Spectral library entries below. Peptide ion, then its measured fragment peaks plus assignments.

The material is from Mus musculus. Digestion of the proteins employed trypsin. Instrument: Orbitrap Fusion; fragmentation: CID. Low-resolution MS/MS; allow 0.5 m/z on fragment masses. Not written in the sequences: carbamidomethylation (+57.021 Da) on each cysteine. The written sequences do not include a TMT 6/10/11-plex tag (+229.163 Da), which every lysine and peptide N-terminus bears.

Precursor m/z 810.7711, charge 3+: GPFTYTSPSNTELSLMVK
904.41=1000, 1028.55=934, 979.03=892, 475.40=466 [y2], 376.38=417 [y1]
606.41=397 [y3], 847.88=292 [b14-H2O++ or b14-NH3++], 747.78=127 [b12-H2O++ or b12-NH3++], 476.36=126 [y2 isotope], 856.78=126 [b14++]
607.44=125 [y3 isotope], 913.63=117, 983.45=115 [b7], 377.37=89 [y1 isotope], 756.58=86 [b12++]
896.40=71 [b6], 719.44=67 [y4], 813.37=62, 912.73=56, 795.35=54 [b5]
984.51=52 [b7 isotope], 773.44=52, 969.87=52, 799.09=43, 838.82=38
895.16=34, 919.60=33 [y6], 608.47=33, 588.35=33 [y3-H2O], 691.77=33 [b11++]
474.61=31, 720.44=29 [y4 isotope], 711.42=29, 806.47=29 [y5], 692.55=26
1019.64=26, 1030.14=26, 729.38=24, 724.56=23 [y11++], 642.33=23
477.33=22, 632.44=21, 735.31=19, 897.58=19 [b6 isotope], 985.53=18
920.61=17 [y6 isotope], 715.72=17, 796.59=17, 531.41=17, 774.56=16
738.69=16, 790.36=15, 457.42=15, 375.37=13, 529.27=13
824.41=13, 682.87=13, 965.55=13, 886.45=12, 973.53=12
605.41=12, 712.58=12, 777.60=12, 378.34=11, 788.47=11
982.61=11
Conf.: secure